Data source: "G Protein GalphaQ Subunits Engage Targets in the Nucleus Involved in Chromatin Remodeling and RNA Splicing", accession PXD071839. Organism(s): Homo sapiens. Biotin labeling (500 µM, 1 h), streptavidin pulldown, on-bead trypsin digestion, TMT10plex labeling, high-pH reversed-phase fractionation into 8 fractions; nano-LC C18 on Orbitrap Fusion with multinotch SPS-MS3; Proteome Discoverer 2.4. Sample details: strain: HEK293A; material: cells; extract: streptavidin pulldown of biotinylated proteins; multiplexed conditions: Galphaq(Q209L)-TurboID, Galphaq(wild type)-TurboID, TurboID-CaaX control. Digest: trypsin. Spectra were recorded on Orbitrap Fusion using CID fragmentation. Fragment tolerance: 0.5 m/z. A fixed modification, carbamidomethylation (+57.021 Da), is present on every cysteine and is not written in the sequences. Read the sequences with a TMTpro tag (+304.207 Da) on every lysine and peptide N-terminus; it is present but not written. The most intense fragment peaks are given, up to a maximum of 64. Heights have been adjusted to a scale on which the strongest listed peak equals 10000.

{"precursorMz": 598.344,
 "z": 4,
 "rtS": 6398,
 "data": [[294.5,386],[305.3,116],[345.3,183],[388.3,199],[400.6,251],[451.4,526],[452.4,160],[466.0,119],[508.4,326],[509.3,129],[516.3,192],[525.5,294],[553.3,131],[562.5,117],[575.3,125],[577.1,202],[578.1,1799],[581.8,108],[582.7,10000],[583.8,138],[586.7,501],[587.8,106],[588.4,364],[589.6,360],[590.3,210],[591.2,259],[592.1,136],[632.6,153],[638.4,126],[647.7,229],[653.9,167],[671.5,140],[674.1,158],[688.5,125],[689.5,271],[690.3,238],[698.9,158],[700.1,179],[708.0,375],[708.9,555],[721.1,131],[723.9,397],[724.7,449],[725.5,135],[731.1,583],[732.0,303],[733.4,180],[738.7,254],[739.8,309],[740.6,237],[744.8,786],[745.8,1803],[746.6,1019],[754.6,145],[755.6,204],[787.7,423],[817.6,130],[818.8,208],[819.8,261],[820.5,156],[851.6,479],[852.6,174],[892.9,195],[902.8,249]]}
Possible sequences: {"FKMPSM[+15.9949]NIQTHK": "low", "FKM[+15.9949]PSMNIQTHK": "very low"}
The doubt is over which residue is modified.
Source protein: Neuroblast differentiation-associated protein AHNAK (AHNAK, Q09666) | Taxon: Homo sapiens | Observed mass: 2389.347 Da
Interpreted peaks, taking the likeliest candidate: y1 (451.4) | y2 (588.4) | y3 (689.5) | b7++ (731.1) | b8++ (787.7) | b9++ (851.6) | y10-NH3++ (745.8)